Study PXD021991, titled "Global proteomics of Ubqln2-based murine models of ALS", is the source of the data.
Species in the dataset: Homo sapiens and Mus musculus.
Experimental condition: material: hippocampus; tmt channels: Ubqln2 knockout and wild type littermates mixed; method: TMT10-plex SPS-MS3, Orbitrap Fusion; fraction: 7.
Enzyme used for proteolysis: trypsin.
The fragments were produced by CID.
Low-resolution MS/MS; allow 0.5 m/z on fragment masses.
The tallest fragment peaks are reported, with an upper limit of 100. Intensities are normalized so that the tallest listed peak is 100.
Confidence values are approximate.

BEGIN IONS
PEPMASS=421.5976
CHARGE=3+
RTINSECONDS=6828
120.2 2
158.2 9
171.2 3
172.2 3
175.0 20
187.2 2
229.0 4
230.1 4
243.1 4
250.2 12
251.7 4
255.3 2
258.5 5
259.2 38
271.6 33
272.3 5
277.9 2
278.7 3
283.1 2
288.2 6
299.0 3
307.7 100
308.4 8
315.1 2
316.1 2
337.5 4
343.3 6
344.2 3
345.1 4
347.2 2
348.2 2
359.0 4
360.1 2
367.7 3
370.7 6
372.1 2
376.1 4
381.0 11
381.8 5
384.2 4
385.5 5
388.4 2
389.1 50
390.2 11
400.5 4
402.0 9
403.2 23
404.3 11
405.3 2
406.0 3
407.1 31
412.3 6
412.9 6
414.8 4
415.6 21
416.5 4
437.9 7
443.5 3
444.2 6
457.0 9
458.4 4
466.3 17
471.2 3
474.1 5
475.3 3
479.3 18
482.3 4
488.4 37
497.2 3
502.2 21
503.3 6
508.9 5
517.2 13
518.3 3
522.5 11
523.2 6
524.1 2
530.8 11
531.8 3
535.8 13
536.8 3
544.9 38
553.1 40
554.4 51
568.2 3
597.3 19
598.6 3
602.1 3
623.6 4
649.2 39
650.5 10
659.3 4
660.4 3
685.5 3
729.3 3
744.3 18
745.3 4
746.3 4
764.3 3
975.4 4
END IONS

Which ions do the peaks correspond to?
y1 +R (175.0), y2 +L (288.2), y3 +T (389.1), y4 +I (502.2), y5 +F (649.2), y6 +D (764.3), b1 +[TMT6plex]-L (343.3), b2^2 +R (250.2), b4^2 +DF (381.0), b6 +IT (975.4), b6^2 (488.4), b7^2 +L (544.9), b3-17 (597.3), b4-17 (744.3), b6-18^2 (479.3), b7-18^2 (535.8), a1 (315.1), a2 (471.2), b3^2 or y7^3 (307.7), parent-18^3 (415.6), y3 13C (390.2), y4 13C (503.3), b4-17 13C (745.3)

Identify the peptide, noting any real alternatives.
[TMT6plex]-LRDFITLR
Certainty: 99%
Also possible: none in contention

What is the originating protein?
Ankyrin repeat domain-containing protein 13D (ANKRD13D, Q6ZTN6, Homo sapiens), residues 394 to 401 (not unique: other genes encoding it, 3).

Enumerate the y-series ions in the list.
y1, y2, y3, y4, y5 and y6.

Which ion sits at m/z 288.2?
The m/z 288.2 peak is y2, meaning the last 2 residues (LR), charge 1+.

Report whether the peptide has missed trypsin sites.
1 in total, after R2.